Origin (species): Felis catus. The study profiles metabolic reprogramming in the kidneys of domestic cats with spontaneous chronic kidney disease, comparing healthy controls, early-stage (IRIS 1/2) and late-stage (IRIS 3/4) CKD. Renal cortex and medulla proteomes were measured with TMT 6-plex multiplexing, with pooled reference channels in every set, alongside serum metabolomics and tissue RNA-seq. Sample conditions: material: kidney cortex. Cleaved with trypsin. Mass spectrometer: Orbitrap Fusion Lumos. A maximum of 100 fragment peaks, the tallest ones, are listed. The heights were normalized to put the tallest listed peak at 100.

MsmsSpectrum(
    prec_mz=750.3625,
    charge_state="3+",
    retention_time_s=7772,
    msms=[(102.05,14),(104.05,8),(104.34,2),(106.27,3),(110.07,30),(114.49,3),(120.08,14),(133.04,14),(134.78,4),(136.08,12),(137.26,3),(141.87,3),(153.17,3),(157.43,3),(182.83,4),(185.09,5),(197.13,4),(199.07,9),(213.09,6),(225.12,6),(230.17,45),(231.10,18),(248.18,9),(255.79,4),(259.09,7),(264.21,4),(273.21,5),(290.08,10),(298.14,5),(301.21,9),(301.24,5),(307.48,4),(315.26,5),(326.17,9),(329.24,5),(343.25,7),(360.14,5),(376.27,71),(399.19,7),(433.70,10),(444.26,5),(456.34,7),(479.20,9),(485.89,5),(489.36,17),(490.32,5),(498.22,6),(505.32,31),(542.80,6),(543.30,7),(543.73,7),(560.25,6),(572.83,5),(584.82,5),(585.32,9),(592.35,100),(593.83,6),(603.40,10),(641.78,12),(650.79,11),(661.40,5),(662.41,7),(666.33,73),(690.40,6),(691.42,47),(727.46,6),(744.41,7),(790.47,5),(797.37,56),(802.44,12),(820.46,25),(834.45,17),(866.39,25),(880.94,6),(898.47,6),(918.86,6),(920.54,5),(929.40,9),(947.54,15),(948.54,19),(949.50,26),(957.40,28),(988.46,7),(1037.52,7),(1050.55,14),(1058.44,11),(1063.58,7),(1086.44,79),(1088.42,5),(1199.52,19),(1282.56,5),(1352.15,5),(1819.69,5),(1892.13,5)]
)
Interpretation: [+229.1629]-AYSDMC[+57.0215]ELTEEVSEK[+229.1629], 99%
Explained intensity: 61% | Bonds covered: 12 of 14 | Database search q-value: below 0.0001 | From protein: Regulator of microtubule dynamics protein 3 (RMDN3, A0ABI7XJ25) | Location: 306-320 | Taxon: Felis catus | Neutral mass: 2248.066 Da
Identified fragments: y1 +K[+229.1629] at 376.27 | y2 +E at 505.32 | y3 +S at 592.35 | y4 +V at 691.42 | y5 +E at 820.46 | y6 +E at 949.50 | y7 +T at 1050.55 | b1 +[+229.1629]-A at 301.21 | b4 +YSD at 666.33 | b5 +M at 797.37 | b6 +C[+57.0215] at 957.40 | b7 +E at 1086.44 | b8 +L at 1199.52 | y5-18 at 802.44 | b9-18 at 1282.56 | a1 at 273.21 | a6 at 929.40 | a7 at 1058.44 | int. TE-18 at 213.09 | int. TE at 231.10 | int. EE at 259.09 | int. C[+57.0215]E at 290.08 | int. TEE at 360.14 | imm(E) at 102.05 | imm(M) at 104.05 | imm(C(cam)) at 133.04 | imm(Y) at 136.08 | tag ion at 230.17